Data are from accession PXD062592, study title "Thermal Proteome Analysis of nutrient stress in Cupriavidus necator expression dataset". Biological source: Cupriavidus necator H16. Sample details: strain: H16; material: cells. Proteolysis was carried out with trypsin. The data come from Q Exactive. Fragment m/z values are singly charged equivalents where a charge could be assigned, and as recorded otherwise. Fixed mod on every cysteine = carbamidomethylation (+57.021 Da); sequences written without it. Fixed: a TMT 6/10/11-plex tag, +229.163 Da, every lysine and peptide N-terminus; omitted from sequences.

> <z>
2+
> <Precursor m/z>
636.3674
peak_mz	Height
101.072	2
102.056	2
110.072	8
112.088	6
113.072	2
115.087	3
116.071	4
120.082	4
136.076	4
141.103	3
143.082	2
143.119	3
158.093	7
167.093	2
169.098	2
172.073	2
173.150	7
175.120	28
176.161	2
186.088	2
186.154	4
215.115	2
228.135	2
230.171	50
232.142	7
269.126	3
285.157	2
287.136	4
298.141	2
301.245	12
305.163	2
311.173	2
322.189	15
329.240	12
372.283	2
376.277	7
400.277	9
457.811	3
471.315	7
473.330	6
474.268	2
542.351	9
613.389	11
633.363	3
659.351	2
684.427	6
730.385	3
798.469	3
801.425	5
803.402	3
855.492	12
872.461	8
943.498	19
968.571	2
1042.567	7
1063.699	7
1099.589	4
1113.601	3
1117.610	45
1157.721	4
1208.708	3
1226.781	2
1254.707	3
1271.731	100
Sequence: VAAAAANGIER
Certainty: high, 99%
Modified residues: only the fixed ones
Mass error: +0.5 ppm
Protein: NADH-quinone oxidoreductase (nuoG, Q0KCS4)
Position in protein: 668-678
Precursor neutral mass: 1270.720 Da
Peak annotations: 1271.731: precursor; 230.171: cleaved tag; 175.120: y1; 943.498: y10; 855.492: b8; 329.240: b1; 301.245: a1; 613.389: b5; 542.351: b4; 400.277: b2; 872.461: y9; 158.093: y1-NH3; 471.315: b3; 684.427: b6; 112.088: immonium R-NH3; 801.425: y8; 287.136: y2-NH3; 730.385: y7; 798.469: b7; 372.283: a2; 285.157: internal NGI; 102.056: immonium E; 659.351: y6; 474.268: y4; 968.571: b9